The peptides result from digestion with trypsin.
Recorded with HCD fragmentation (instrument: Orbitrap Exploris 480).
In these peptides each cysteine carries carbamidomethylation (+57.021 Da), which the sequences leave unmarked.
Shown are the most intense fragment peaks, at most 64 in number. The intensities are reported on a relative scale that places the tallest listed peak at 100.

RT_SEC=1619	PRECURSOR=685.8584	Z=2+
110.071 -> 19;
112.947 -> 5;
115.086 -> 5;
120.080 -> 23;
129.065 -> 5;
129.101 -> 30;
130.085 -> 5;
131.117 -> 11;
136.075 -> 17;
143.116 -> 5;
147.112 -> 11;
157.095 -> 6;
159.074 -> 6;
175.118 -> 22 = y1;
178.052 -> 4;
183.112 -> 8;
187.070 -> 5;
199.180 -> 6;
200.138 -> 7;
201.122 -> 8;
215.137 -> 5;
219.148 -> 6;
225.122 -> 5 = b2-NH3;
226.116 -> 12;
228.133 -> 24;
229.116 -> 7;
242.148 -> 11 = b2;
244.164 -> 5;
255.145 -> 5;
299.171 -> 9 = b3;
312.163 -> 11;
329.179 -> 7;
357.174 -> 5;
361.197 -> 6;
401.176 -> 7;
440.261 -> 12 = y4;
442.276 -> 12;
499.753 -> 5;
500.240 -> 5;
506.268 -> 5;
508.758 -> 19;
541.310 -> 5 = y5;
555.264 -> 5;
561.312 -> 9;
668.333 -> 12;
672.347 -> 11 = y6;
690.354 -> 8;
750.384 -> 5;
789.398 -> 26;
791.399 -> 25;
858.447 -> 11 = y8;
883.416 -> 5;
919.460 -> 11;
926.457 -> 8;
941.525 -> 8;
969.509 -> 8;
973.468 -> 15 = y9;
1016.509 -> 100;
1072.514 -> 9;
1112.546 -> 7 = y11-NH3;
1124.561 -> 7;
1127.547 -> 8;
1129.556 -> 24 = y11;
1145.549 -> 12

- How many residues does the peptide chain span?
  Length: 13 residues.

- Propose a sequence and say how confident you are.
  * LQGVDSVMTPPAR (very strong)

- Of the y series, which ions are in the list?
  y1, y4, y5, y6, y8, y9 and y11.

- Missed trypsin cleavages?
  Missed sites: 0.

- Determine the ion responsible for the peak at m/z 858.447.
  m/z 858.447 is y8: the last 8 residues (SVMTPPAR), charge 1+.

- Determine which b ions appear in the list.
  b2 and b3.